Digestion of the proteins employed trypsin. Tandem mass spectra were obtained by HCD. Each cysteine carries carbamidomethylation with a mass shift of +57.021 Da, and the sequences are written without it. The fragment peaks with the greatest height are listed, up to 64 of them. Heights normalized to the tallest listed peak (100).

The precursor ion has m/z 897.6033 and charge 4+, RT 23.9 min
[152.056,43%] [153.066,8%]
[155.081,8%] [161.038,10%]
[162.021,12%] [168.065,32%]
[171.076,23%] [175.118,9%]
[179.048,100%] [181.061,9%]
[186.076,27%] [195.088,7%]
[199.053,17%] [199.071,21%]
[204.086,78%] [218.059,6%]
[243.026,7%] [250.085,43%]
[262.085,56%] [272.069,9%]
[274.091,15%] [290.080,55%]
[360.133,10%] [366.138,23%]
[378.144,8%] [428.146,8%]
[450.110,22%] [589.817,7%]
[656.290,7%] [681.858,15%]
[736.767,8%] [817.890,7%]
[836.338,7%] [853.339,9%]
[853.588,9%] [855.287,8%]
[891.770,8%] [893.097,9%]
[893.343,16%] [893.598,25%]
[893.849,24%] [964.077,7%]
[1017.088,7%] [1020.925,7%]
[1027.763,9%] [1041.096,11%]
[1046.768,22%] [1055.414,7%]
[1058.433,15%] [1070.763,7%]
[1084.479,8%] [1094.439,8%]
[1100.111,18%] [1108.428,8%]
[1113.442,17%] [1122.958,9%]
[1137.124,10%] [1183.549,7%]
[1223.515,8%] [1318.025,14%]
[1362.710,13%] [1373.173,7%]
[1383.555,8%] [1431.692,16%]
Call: CECGPGGHVTCQEGAACGPHEECRLEDGVQAC
Confidence: highly likely
Modified residues: only the fixed ones | Monoisotopic mass: 3586.3847 Da | Precursor error: -0.2 ppm | Matched intensity: 52% | Backbone bonds with an ion: 10 of 31 | Observed mass: 3586.384 Da | Peptide ends: one end was not made by the enzyme
Fragment matches: GP internal = 155.08; y1-H2O = 161.04; y1 = 179.05; GH internal = 195.09; CG internal = 218.06; y2 = 250.09; a2 = 262.09; b2-H2O = 272.07; b2 = 290.08; y3-H2O = 360.13; y3 = 378.14; b8^2+ = 428.15; b3 = 450.11; b13^2+ = 736.77; b8 = 855.29; precursor-H2O^4+ = 893.10; precursor-NH3^4+ = 893.34; precursor-NH3^4+ isotope = 893.60; precursor-NH3^4+ 2nd isotope = 893.85; y18-H2O^2+ = 1020.93; y28^3+ = 1027.76; y29^3+ = 1046.77; b10 = 1055.41; y19^2+ = 1058.43; b29^3+ = 1070.76; y30^3+ = 1100.11; b30^3+ = 1113.44; y20^2+ = 1122.96; b31^3+ = 1137.12